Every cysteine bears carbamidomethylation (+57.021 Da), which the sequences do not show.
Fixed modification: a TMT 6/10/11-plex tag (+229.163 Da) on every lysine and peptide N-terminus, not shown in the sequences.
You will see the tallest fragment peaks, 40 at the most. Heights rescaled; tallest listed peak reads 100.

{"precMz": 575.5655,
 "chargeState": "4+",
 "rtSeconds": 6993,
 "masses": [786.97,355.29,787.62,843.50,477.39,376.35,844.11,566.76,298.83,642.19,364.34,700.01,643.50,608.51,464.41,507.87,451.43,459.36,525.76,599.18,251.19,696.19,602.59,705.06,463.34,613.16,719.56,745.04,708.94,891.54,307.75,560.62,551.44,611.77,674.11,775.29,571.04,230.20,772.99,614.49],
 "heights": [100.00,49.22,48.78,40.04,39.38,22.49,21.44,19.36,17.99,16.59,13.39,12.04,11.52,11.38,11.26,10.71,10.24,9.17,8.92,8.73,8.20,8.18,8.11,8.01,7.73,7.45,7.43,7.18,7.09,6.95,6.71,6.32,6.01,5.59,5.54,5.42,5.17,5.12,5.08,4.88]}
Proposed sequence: VLCCEWLRPEIHTK
Confidence: tentative
Other contenders: VLCCEWLRPELHTK [tentative]
I/L variants: identical fragment masses.
Precursor neutral mass: 2298.233 Da
Assigned peaks (first sequence): y3^2 307.75, y4^2 364.34, y1 376.35, y2-18 459.36, y2 477.39, y11^3 566.76, b3 or b12-18^3 602.59, b12^3 608.51, y3 614.49, b13^3 642.19, b8^2 674.11, y9-18^2 696.19, y9^2 705.06, b10^2 786.97, b11^2 843.50, b5 891.54

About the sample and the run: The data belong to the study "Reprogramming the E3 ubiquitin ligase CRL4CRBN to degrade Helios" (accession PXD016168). The material is from Homo sapiens. Sample details: run type: fraction series; strain: Jurkat; material: cells; health: T-cell acute lymphoblastic leukemia cell line; time: 4 hours; tmt channels: vehicle (DMSO) x3, ALV1 1 µM, ALV2 1 µM; fraction: 22. The peptides result from digestion with trypsin. Instrument and fragmentation method: Orbitrap Fusion Lumos, CID. The fragment scans are low resolution (about ±0.5 m/z).